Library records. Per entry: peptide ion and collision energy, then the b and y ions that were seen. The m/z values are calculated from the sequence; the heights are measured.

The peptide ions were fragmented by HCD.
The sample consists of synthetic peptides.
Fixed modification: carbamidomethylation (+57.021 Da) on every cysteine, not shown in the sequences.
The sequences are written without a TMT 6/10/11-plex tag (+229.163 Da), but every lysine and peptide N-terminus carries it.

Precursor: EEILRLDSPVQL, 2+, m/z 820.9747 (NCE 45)
132.102	0.150 y1
260.160	0.100 y2
359.213	0.440 b1
456.282	0.030 y4
488.255	1.000 b2
492.308	0.020 b6^2
543.314	0.010 y5
549.821	0.560 b7^2
593.337	0.050 b8^2
601.339	0.870 b3
641.872	0.050 y11^2
691.398	0.020 b10^2
714.424	0.350 b4
870.525	0.080 b5
927.526	0.020 y8
1040.610	0.030 y9
1098.636	0.080 b7
1153.694	0.010 y10

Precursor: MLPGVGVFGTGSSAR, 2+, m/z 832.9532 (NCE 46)
175.119	0.300 y1
246.156	0.060 y2
361.211	1.000 b1
420.220	0.020 y4
474.295	0.290 b2
477.242	0.060 y5
571.348	0.010 b3
578.289	0.030 y6
596.309	0.010 y13^2
628.369	0.120 b4
635.311	0.050 y7
727.437	0.050 b5
782.379	0.050 y8
784.459	0.140 b6
881.448	0.010 y9
883.527	0.030 b7
938.469	0.050 y10
1037.537	0.010 y11
1094.559	0.030 y12
1191.612	0.080 y13
1304.696	0.010 y14

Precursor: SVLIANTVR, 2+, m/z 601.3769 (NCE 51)
175.119	0.610 y1
274.187	0.100 y2
317.202	0.560 b1
375.235	0.060 y3
416.271	0.760 b2
489.278	0.020 y4
529.355	1.000 b3
560.315	0.050 y5
642.439	0.310 b4
673.399	0.020 y6
713.476	0.130 b5
786.483	0.020 y7
827.519	0.040 b6
885.552	0.010 y8

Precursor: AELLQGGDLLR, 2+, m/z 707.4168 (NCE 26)
175.119	0.450 y1
301.207	0.200 b1
401.287	1.000 y3
430.250	0.250 b2
543.334	0.210 b3
630.357	0.180 y6
656.418	0.300 b4
758.416	0.210 y7
784.477	0.230 b5
841.498	0.060 b6
871.500	0.180 y8
898.520	0.050 b7
984.584	0.300 y9
1013.547	1.000 b8
1113.626	0.240 y10
1126.631	0.270 b9
1239.715	0.280 b10

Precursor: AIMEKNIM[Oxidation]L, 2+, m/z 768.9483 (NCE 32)
279.137	0.050 y2
301.207	0.350 b1
414.291	0.310 b2
516.320	0.160 b5^2
545.332	0.120 b3
573.341	0.580 b6^2
629.883	1.000 b7^2
674.374	0.180 b4
703.401	0.480 b8^2
863.522	0.050 y5
992.565	0.050 y6
1031.632	0.020 b5
1123.605	0.090 y7
1145.675	0.050 b6
1236.689	0.060 y8
1258.759	0.030 b7